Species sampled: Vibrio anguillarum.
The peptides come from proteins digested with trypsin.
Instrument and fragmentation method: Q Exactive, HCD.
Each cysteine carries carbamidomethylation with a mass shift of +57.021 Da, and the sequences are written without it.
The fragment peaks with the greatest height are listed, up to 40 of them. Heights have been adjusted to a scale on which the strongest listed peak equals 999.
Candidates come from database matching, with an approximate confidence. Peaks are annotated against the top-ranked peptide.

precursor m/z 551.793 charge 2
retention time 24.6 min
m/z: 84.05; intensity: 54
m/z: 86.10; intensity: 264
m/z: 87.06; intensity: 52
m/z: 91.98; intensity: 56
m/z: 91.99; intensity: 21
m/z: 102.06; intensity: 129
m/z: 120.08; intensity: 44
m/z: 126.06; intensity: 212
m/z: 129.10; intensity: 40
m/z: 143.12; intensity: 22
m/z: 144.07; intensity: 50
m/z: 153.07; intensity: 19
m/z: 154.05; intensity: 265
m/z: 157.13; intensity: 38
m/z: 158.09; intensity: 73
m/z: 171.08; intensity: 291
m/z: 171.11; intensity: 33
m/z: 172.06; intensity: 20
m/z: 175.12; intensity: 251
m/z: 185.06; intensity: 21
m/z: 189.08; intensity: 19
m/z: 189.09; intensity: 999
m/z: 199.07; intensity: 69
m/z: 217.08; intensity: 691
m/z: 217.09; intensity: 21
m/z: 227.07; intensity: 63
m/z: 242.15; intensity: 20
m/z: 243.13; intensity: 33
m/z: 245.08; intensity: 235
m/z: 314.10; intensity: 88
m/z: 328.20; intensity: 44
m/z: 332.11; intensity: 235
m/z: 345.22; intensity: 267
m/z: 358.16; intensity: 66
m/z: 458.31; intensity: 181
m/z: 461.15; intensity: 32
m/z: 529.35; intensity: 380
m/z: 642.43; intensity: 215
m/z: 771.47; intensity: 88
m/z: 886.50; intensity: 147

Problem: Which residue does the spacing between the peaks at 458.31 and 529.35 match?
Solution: The gap equals 71.04 and corresponds to alanine (A), which has a residue mass of 71.04.

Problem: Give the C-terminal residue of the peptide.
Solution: The residue is arginine (R).

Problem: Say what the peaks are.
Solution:
mz,ion
84.05,Imm-E-H2O
86.10,Imm-L/I
102.06,Imm-E
143.12,internal LG-CO
158.09,y1-NH3
171.11,internal LG
175.12,y1
189.09,a2
199.07,b2-H2O
217.08,b2
227.07,internal ED-H2O
242.15,internal ALG
243.13,internal EL
245.08,internal ED
314.10,b3-H2O
328.20,y3-NH3
332.11,b3
345.22,y3
358.16,internal DEL
458.31,y4
461.15,b4
529.35,y5
642.43,y6
771.47,y7
886.50,y8

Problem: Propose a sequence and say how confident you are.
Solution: {"SEDELALGLR": 0.99}

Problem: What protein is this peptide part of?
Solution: Outer membrane protein U (Q5QFW1), residues 327 to 336; number of other genes with the same peptide: 3.

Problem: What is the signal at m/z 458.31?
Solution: That peak, m/z 458.31, is y4: the last 4 residues (LGLR), charge 1+.

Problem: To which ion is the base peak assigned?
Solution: The m/z 189.09 peak is a2, meaning the first 2 residues (SE), charge 1+, minus CO.

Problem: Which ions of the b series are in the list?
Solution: b2, b3 and b4.